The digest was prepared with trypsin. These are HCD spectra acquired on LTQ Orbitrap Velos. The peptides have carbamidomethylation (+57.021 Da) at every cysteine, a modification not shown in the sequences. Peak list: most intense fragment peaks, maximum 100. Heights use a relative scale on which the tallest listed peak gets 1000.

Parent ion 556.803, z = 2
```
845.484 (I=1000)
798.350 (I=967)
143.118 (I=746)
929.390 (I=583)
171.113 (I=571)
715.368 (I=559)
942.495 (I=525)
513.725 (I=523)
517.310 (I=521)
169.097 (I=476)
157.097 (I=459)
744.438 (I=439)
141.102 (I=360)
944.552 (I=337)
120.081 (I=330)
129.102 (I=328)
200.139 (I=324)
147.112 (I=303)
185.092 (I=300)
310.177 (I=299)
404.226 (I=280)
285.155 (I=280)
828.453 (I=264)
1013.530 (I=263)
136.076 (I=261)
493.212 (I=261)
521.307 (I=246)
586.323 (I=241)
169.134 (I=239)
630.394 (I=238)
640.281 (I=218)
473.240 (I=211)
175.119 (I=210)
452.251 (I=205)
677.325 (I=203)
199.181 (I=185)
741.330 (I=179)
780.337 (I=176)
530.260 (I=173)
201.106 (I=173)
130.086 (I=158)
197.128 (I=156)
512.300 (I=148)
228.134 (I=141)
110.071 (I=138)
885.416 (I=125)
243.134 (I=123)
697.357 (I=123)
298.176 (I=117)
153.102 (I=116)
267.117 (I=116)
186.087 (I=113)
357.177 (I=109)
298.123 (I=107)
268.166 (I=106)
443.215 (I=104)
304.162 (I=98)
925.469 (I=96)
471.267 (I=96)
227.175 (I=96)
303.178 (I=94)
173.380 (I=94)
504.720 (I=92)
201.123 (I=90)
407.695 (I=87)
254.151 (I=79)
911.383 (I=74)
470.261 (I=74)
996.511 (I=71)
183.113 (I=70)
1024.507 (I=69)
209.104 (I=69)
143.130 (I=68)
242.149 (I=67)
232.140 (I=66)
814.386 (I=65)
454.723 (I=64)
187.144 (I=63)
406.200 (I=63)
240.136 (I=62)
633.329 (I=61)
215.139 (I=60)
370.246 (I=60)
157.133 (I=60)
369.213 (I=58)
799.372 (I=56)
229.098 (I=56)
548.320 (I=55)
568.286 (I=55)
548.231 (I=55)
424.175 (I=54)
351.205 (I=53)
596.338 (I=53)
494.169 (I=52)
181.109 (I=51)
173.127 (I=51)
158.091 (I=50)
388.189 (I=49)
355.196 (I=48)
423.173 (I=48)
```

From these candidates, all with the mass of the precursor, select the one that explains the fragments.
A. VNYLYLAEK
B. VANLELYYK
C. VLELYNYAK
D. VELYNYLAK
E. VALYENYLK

Candidate B. The matched b and y ions number 2 for A, 10 for B, 2 for C, 2 for D and 4 for E.

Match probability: 0.99
Interpreted peaks: 143.118 is a(2) | 171.113 is b(2) | 715.368 is y(5) | 942.495 is y(7) | 129.102 is y(1)-H2O | 147.112 is y(1) | 310.177 is y(2) | 285.155 is b(3) | 828.453 is y(6) | 1013.530 is y(8) | 136.076 is Imm-Y | 586.323 is y(4) | 473.240 is y(3) | 130.086 is y(1)-NH3 | 697.357 is y(5)-H2O | 153.102 is b(2)-H2O | 357.177 is int(NLE) | 925.469 is y(7)-NH3 | 470.261 is int(NLEL) | 996.511 is y(8)-NH3 | 406.200 is int(ELY) | 388.189 is int(ELY-H2O)